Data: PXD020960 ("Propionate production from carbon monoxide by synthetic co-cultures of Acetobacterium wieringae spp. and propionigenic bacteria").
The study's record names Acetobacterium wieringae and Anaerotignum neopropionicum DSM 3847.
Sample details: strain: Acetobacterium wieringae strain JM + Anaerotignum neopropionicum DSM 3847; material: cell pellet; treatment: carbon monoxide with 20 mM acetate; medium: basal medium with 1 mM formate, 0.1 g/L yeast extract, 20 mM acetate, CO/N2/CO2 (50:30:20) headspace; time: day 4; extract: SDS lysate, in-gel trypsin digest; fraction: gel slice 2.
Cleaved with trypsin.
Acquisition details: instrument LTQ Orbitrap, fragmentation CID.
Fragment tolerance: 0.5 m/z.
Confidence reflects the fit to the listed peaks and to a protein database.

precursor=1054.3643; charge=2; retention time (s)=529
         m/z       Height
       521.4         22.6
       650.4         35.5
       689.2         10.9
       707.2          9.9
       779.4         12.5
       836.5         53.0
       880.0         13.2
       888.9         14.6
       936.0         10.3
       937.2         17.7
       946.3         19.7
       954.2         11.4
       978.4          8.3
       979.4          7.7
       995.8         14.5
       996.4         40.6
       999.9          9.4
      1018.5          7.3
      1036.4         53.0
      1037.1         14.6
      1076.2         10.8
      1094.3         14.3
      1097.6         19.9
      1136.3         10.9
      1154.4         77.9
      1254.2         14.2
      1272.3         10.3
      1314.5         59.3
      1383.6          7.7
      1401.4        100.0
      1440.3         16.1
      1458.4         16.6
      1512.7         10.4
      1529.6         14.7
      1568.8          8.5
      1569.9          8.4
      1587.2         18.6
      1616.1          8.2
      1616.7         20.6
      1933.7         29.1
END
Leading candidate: SEDC[Carbamidomethyl]SQSC[Carbamidomethyl]GTC[Carbamidomethyl]GEEC[Carbamidomethyl]ADR (prob. 90%)
Elemental formula: C74H118N26O38S4
Share of listed intensity explained: 77%
Bond coverage: 14 of 17
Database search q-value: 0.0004
Precursor neutral mass: 2106.714 Da
Stretches of unproven order: S1-E2, C15-D17
Marked peaks: 521.4 is y4; 650.4 is y5; 689.2 is b6-H2O; 707.2 is b6; 779.4 is y6; 836.5 is y7; 880.0 is y15-H2O++; 888.9 is y15++; 937.2 is b8-NH3; 946.3 is y16++; 954.2 is b8; 978.4 is y8-H2O; 996.4 is y8; 1094.3 is b10-H2O; 1097.6 is y9; 1136.3 is y10-H2O; 1154.4 is y10; 1272.3 is b11; 1314.5 is y11; 1383.6 is y12-H2O; 1401.4 is y12; 1458.4 is b13; 1512.7 is y13-NH3; 1529.6 is y13; 1616.7 is y14; 1933.7 is b17